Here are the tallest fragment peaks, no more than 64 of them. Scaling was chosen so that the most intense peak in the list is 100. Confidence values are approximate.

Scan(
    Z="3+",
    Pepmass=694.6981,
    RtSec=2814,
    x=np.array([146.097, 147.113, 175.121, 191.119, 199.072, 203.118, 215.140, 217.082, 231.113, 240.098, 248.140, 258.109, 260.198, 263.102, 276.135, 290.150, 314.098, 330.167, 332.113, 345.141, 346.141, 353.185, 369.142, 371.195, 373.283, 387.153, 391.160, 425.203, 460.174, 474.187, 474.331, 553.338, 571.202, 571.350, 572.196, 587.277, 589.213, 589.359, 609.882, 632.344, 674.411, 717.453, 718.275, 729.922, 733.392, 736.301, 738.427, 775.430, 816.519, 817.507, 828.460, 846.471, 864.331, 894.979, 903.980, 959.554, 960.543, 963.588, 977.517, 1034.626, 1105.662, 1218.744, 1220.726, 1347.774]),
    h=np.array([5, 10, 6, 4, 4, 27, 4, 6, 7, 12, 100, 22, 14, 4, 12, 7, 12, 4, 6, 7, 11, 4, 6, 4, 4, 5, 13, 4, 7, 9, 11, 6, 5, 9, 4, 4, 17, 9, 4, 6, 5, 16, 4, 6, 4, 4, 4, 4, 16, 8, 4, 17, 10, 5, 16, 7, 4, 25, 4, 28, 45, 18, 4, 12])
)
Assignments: 248.14 = a2, 1105.66 = y10, 1034.63 = y9, 963.59 = y8, 258.11 = int(EQ), 1218.74 = y11, 846.47 = y15^2, 903.98 = y16^2, 816.52 = y7, 717.45 = y6, 260.20 = y2, 391.16 = b3, 240.10 = int(EQ-18), 314.10 = int(DSE-18), 276.14 = b2, 1347.77 = y12, 474.33 = y4, 147.11 = y1, 864.33 = b7, 571.35 = y5-18, 474.19 = int(SEQE), 589.36 = y5, 345.14 = int(SEQ), 290.15 = int(AAF), 369.14 = int(EQE-18), 332.11 = int(DSE), 729.92 = y13-17^2, 217.08 = int(SE), 553.34 = y10^2, 894.98 = y16-18^2, 674.41 = y12^2, 387.15 = int(EQE), 373.28 = y3, 977.52 = y17^2, 371.20 = int(QEI), 215.14 = int(TI), 199.07 = int(SE-18), 330.17 = int(DTI), 609.88 = y11^2, 263.10 = int(FD), 353.19 = int(QEI-18), 738.43 = y13^2, 718.28 = b6-17
Top candidate: [Carbamidomethyl]-AFDSEQEIAAFVKDTILK (85%)
Modifications: carbamidomethylation on the N-terminus
Molecular formula: C94H148N22O31
Theoretical neutral mass: 2081.0681 Da
Precursor error: +2.1 ppm
Explained intensity: 79%
Backbone bonds with an ion: 16 of 17
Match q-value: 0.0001
Precursor neutral mass: 2081.072 Da

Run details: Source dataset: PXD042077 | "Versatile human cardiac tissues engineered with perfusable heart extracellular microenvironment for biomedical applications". The origin of the sample is Sus scrofa domesticus. Sample details: material: decellularized heart extracellular matrix hydrogel. The protein sample was treated with trypsin for digestion. Acquired on Q Exactive HF with HCD.